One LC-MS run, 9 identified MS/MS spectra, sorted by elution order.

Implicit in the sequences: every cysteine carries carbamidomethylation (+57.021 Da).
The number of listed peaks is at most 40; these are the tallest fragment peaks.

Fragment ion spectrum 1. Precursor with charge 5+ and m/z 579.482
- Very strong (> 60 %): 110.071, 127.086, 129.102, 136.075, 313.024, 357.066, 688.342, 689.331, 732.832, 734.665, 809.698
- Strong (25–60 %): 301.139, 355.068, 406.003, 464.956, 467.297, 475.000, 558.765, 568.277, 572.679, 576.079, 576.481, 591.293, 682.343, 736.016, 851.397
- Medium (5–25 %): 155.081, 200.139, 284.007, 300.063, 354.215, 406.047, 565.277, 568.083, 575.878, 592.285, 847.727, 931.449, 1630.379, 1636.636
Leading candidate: GPAKLPQSQSKSGYSSSSHQYPSGYHK
Confidence in the match: fairly confident
Peak labels: 591.293 [y5]; 688.342 [y6]; 851.397 [y7]; 558.765 [y9^2]; 732.832 [y13^2]; 734.665 [y20^3]; 809.698 [y22^3]; 155.081 [b2]; 354.215 [b4]; 467.297 [b5]; 736.016 [b21^3]; 129.102 [y1-18]; 127.086 [a2]; 575.878 [parent-18^5]; 576.079 [parent-17^5]; 200.139 [internal AK]; 110.071 [H immonium]; 136.075 [Y immonium]

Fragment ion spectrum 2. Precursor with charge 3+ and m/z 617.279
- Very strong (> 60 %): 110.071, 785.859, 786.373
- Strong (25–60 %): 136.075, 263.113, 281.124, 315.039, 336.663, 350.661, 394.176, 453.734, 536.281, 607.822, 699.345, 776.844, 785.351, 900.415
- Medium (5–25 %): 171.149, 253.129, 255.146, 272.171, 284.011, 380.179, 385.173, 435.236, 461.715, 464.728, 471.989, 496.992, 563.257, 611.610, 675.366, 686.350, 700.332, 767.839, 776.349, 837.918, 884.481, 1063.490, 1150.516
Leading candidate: [Acetyl]-THPQGHSYNSYTYPR
Confidence in the match: confident
Peak labels: 272.171 [y2]; 435.236 [y3]; 536.281 [y4]; 699.345 [y5]; 786.373 [y6]; 900.415 [y7]; 1063.490 [y8]; 1150.516 [y9]; 785.351 [y13^2]; 281.124 [b2]; 563.257 [b5]; 350.661 [b6^2]; 394.176 [b7^2]; 255.146 [y2-17]; 776.349 [y13-18^2]; 776.844 [y13-17^2]; 263.113 [b2-18]; 385.173 [b7-18^2]; 253.129 [a2]; 611.610 [parent-17^3]; 110.071 [H immonium]; 136.075 [Y immonium]; 785.859 [y13^2 M+1]

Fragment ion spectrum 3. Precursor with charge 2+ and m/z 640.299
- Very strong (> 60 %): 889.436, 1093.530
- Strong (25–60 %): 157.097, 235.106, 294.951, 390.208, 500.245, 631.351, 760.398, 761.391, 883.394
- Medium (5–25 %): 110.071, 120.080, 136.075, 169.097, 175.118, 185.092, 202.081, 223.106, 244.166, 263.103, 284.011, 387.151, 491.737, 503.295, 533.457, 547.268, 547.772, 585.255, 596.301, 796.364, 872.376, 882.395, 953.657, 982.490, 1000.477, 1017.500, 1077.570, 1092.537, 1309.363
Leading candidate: N[Deamidated]FQEEQINTR
Confidence in the match: confident
Peak labels: 175.118 [y1]; 390.208 [y3]; 503.295 [y4]; 631.351 [y5]; 760.398 [y6]; 889.436 [y7]; 1017.500 [y8]; 263.103 [b2]; 1000.477 [y8-17]; 500.245 [y8-18^2]; 872.376 [b7-18]; 235.106 [a2]; 387.151 [internal QEE]; 120.080 [F immonium]

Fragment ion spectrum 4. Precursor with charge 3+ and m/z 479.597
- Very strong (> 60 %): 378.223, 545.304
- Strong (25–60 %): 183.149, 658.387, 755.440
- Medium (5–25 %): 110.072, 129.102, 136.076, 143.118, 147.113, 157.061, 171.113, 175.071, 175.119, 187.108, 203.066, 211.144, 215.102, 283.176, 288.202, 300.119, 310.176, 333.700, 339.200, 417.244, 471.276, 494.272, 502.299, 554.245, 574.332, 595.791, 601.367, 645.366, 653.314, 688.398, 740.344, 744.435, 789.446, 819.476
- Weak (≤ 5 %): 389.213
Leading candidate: FGTHHKALQEIR
Confidence in the match: fairly confident
Peak labels: 175.119 [y1]; 288.202 [y2]; 417.244 [y3]; 545.304 [y4]; 658.387 [y5]; 110.072 [H immonium]

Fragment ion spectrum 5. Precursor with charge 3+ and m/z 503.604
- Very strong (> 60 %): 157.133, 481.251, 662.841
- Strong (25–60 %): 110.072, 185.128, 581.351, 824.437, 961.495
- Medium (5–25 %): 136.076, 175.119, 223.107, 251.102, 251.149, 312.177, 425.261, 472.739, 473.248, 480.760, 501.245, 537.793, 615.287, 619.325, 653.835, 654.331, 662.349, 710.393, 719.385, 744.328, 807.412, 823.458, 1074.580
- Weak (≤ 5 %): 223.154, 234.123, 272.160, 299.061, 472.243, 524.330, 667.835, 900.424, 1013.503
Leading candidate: ALSYLHNQ[Deamidated]GVIHR
Confidence in the match: fairly confident
Peak labels: 175.119 [y1]; 312.177 [y2]; 425.261 [y3]; 524.330 [y4]; 581.351 [y5]; 710.393 [y6]; 824.437 [y7]; 961.495 [y8]; 481.251 [y8^2]; 1074.580 [y9]; 537.793 [y9^2]; 619.325 [y10^2]; 662.841 [y11^2]; 719.385 [y12^2]; 185.128 [b2]; 272.160 [b3]; 807.412 [y7-17]; 472.739 [y8-17^2]; 653.835 [y11-18^2]; 654.331 [y11-17^2]; 157.133 [a2]; 223.107 [internal SY-28]; 223.154 [internal LH-28]; 251.102 [internal SY]; 251.149 [internal LH]; 501.245 [internal SYLH]; 110.072 [H immonium]; 136.076 [Y immonium]

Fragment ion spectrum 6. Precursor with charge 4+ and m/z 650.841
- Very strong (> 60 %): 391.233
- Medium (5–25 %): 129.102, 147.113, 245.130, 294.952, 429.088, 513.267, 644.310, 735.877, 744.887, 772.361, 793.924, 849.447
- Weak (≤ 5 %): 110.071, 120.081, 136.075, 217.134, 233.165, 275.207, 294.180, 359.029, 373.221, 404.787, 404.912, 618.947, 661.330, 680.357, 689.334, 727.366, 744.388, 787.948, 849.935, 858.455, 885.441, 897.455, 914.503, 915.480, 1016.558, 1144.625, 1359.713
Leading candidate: KPASEMQLQVQSQQEELEQLKK as its M+1 isotope
Confidence in the match: fairly confident
Peak labels: 147.113 [y1]; 275.207 [y2]; 1016.558 [y8]; 1144.625 [y9]; 1359.713 [y11]; 680.357 [y11^2]; 744.388 [y12^2]; 793.924 [y13^2]; 914.503 [y15^2]; 513.267 [b5]; 644.310 [b6]; 772.361 [b7]; 885.441 [b8]; 129.102 [y1-18]; 735.877 [y12-17^2]; 849.447 [y14-17^2]; 744.887 [y12^2 M+1]

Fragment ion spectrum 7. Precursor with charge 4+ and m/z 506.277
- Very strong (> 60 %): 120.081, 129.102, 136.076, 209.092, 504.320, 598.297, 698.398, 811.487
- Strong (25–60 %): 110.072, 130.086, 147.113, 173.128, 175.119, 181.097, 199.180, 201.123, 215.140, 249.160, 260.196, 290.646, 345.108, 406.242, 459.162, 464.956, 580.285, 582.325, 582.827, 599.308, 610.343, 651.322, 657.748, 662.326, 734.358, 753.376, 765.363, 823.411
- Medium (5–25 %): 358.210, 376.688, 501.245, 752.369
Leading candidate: EPSQRATAQELLGHPFLK
Confidence in the match: fairly confident
Peak labels: 147.113 [y1]; 260.196 [y2]; 504.320 [y4]; 698.398 [y6]; 811.487 [y7]; 406.242 [y7^2]; 598.297 [b5]; 129.102 [y1-18]; 130.086 [y1-17]; 582.325 [y10-18^2]; 582.827 [y10-17^2]; 209.092 [b2-18]; 580.285 [b5-18]; 290.646 [b5-18^2]; 651.322 [b6-18]; 752.369 [b7-18]; 376.688 [b7-18^2]; 823.411 [b8-18]; 358.210 [internal PFL]; 110.072 [H immonium]; 120.081 [F immonium]

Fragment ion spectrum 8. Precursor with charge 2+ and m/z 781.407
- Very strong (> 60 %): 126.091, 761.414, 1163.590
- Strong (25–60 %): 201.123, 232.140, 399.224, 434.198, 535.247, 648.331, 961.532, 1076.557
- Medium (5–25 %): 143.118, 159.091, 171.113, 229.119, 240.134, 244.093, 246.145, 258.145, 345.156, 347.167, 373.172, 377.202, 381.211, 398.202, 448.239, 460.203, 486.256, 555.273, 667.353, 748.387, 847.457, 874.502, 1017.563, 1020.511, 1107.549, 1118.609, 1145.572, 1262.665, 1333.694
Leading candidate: DIK[Acetyl]SDSILLTSDGR
Confidence in the match: fairly confident
Other candidates: [Acetyl]-DIKSDSILLTSDGR - doubtful
Too few site-determining ions to place the modification firmly.
Peak labels, taking the likeliest candidate: 232.140 [y2]; 347.167 [y3]; 434.198 [y4]; 535.247 [y5]; 648.331 [y6]; 761.414 [y7]; 381.211 [y7^2]; 874.502 [y8]; 961.532 [y9]; 1076.557 [y10]; 1163.590 [y11]; 1333.694 [y12]; 667.353 [y12^2]; 229.119 [b2]; 399.224 [b3]; 486.256 [b4]; 1145.572 [y11-18]; 201.123 [a2]; 240.134 [internal K[Acetyl]S-18]; 258.145 [internal K[Acetyl]S]; 373.172 [internal K[Acetyl]SD]; 460.203 [internal K[Acetyl]SDS]; 126.091 [K(ac)-17 immonium]; 143.118 [K(ac) immonium]

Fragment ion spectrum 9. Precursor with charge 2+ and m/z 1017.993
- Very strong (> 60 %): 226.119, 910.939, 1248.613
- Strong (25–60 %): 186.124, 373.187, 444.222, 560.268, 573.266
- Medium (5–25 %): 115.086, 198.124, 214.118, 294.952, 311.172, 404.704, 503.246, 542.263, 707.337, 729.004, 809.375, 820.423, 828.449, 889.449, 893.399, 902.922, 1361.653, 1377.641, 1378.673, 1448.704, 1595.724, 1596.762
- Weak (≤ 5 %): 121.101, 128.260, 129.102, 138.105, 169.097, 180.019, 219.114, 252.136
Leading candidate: NVPQFAEPTETLFGPDSGK as its M+1 isotope
Confidence in the match: fairly confident
Peak labels: 503.246 [y5]; 560.268 [y6]; 707.337 [y7]; 820.423 [y8]; 1248.613 [y12]; 1448.704 [y14]; 910.939 [y17^2]; 214.118 [b2]; 311.172 [b3]; 129.102 [y1-18]; 542.263 [y6-18]; 186.124 [a2]; 198.124 [internal PQ-28]; 219.114 [internal FA]; 226.119 [internal PQ]; 373.187 [internal PQF]; 444.222 [internal PQFA]; 573.266 [internal PQFAE]

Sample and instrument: The sample under study is from Homo sapiens. enzyme=trypsin. Fragmented by HCD.